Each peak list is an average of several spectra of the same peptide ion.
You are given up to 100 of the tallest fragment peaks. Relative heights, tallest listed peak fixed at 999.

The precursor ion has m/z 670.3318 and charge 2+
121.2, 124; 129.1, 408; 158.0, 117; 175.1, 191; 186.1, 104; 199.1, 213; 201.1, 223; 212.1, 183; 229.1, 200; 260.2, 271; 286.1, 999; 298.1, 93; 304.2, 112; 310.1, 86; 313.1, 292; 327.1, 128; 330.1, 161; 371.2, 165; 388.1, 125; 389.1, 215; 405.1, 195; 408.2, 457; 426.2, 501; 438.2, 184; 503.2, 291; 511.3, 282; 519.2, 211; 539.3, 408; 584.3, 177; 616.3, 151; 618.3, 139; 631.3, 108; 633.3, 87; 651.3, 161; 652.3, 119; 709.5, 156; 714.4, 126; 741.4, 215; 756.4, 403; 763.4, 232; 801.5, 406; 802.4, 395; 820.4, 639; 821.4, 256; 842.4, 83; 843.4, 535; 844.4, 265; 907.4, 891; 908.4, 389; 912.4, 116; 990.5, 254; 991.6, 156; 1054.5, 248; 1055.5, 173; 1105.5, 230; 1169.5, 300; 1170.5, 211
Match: GLDFSGLM(ox)NEIK [99%]
PTMs: oxidation on M8 | Elemental formula: C58H94N14O20S | Matched intensity: 40% | Cleavages seen: 8 of 11 | Order taken from the database: G1-L2, L7-M8, I11-K12
Annotation: {"129.1": "y1-H2O", "260.2": "y2", "286.1": "b3", "371.2": "y3-H2O", "389.1": "y3", "405.1": "a4", "503.2": "y4", "763.4": "y6", "820.4": "y7", "821.4": "y7 isotope", "907.4": "y8", "908.4": "y8 isotope", "1054.5": "y9", "1055.5": "y9 isotope", "1169.5": "y10", "1170.5": "y10 isotope"}

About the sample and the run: The sample was prepared from Zea mays. Fragmentation technique: HCD. Expect fragment mass errors of up to 0.5 m/z.